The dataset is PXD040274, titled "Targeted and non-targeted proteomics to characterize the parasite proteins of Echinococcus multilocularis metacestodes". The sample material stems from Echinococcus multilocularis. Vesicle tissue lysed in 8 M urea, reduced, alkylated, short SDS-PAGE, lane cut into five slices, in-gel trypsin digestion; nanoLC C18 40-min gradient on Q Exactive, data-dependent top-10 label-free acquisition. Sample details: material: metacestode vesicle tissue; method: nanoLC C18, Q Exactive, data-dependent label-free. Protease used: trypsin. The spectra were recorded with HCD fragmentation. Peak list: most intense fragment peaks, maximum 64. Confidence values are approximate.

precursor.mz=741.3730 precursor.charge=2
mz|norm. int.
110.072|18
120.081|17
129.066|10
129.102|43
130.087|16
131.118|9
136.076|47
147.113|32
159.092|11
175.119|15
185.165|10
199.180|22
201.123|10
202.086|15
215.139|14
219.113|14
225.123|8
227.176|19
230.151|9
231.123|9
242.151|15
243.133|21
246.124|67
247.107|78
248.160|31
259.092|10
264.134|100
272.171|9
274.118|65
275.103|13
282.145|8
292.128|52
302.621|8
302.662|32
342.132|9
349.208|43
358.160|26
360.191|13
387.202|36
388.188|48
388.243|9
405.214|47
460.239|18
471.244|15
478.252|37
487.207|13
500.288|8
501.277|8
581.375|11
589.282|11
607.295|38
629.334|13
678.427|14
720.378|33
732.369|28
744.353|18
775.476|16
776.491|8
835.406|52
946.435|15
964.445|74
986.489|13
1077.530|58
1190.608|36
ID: QYLLEDIEETTK [firm, 99%]
Matched intensity: 73%
Backbone bonds with an ion: 10 of 11
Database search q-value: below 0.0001
Order not fixed by the main ion series: Q1-Y2
What each peak is:
264.13,a2
964.45,y8
274.12,b2-H2O
1077.53,y9
835.41,y7
292.13,b2
388.19,b3-NH3
136.08,immonium Y
405.21,b3
349.21,y3
129.10,y1-H2O
607.30,y5
478.25,y4
1190.61,y10
387.20,b3-H2O
720.38,y6
147.11,y1
248.16,y2
732.37,prec-H2O^2+
358.16,internal LED
199.18,internal LL-CO
243.13,internal LE
227.18,internal LL
744.35,b6-H2O
460.24,y4-H2O
130.09,y1-NH3
946.44,y8-H2O
471.24,internal LLED
215.14,internal LE-CO
986.49,b8-H2O
275.10,b2-NH3
629.33,b5-H2O
487.21,internal EDIE
589.28,y5-H2O
259.09,internal EE
230.15,y2-H2O
500.29,b4-H2O
225.12,internal LE-H2O
501.28,b4-NH3